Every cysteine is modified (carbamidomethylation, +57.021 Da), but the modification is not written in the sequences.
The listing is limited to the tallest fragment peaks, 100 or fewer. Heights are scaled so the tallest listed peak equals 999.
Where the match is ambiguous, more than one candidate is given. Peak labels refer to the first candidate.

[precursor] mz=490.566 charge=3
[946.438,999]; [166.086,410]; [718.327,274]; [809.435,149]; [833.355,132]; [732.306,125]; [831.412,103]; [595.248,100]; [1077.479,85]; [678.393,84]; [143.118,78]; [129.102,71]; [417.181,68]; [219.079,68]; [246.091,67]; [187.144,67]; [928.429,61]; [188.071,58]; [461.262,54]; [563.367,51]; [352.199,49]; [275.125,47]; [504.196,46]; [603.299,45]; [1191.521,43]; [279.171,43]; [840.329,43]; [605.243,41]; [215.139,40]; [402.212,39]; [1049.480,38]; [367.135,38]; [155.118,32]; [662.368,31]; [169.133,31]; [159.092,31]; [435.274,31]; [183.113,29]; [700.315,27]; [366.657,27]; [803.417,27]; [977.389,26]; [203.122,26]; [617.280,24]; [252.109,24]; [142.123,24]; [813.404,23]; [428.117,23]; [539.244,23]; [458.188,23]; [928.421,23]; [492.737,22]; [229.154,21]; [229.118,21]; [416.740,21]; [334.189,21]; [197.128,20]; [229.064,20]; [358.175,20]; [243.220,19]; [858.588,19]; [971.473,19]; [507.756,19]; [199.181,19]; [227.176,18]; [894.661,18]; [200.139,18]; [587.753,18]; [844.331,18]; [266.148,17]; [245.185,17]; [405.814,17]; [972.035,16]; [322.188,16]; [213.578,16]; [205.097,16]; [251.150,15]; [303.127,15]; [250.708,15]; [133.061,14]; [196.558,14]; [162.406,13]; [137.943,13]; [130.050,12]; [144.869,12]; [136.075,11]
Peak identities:
166.09  y1 +F
279.17  y2 +L
215.14  b2 +IT
352.20  b3 +H
603.30  b5 +HN
718.33  b6 +D
831.41  b7 +L
946.44  b8 +D
1077.48  b9 +M
539.24  b9(2+)
1191.52  b10 +N
197.13  b2-H2O
334.19  b3-H2O
700.32  b6-H2O
813.40  b7-H2O
928.43  b8-H2O
587.75  b10-NH3(2+)
187.14  a2
803.42  a7
1049.48  a9
229.12  internal DL
246.09  internal MN
252.11  internal HN
275.13  internal HH
367.14  internal HND
458.19  internal NDLD
504.20  internal HHND
Top hit: ITHHNDLDMNLF (prob. 99%)
Theoretical neutral mass: 1468.6769 Da | Intensity explained: 57% | Bond coverage: 9 of 11 | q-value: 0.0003 | From protein: Lysine--tRNA ligase (kars-1, Q22099) | Organism: Caenorhabditis elegans

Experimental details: Species sampled: Caenorhabditis elegans. The sample: strain: syp-4::ha(ie29); gfp::cosa-1(meIs8); genotype: HA-tagged SYP-4, GFP-tagged COSA-1; material: meiotic nuclei from germline; time: young adult (48 hours after L1); medium: peptone-enriched nematode growth medium with E. coli OP50; treatment: bait: anti-HA antibody (SYP-4::HA); extract: anti-HA immunoprecipitation, in-gel digestion. The digesting enzyme was chymotrypsin.